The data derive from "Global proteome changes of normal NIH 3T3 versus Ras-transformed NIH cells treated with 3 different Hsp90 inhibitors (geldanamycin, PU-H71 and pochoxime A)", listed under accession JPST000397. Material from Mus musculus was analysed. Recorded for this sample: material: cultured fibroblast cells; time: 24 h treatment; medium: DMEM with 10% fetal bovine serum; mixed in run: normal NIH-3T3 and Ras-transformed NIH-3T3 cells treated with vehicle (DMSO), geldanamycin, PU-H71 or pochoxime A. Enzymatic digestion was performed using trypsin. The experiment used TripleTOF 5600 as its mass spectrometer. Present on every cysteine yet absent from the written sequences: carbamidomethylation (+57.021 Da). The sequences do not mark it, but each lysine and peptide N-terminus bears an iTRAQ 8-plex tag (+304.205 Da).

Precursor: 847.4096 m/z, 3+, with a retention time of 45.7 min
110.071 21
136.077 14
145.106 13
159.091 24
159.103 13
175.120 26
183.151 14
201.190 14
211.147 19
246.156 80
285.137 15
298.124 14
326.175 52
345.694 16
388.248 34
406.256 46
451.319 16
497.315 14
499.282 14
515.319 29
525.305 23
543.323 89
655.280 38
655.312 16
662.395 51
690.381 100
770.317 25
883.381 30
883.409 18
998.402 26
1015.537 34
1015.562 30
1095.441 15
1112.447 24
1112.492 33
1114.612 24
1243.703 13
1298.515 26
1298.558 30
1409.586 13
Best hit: THFPLDVQWNDLDYMDAR
Confidence in the match: 0.99
Mods: only the fixed ones | Elemental formula: C107[13C]7H166N29[15N]O34S | Error: -1.5 ppm | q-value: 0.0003 | Stretches of unproven order: P4-D6, N10-D11, Y14-D16
Labelled peaks: 110.07 [immonium H], 136.08 [immonium Y], 159.09 [immonium W], 175.12 [y1], 246.16 [y2], 285.14 [internal HF], 345.69 [b3^2+], 406.26 [b1], 499.28 [b6-H2O^2+], 515.32 [a2], 525.31 [b2-H2O], 543.32 [b2], 655.28 [y5], 662.40 [a3], 690.38 [b3], 770.32 [y6], 883.41 [y7], 1015.56 [b6], 1095.44 [y9-NH3], 1112.45 [y9], 1114.61 [b7], 1298.56 [y10], 1409.59 [y11-NH3]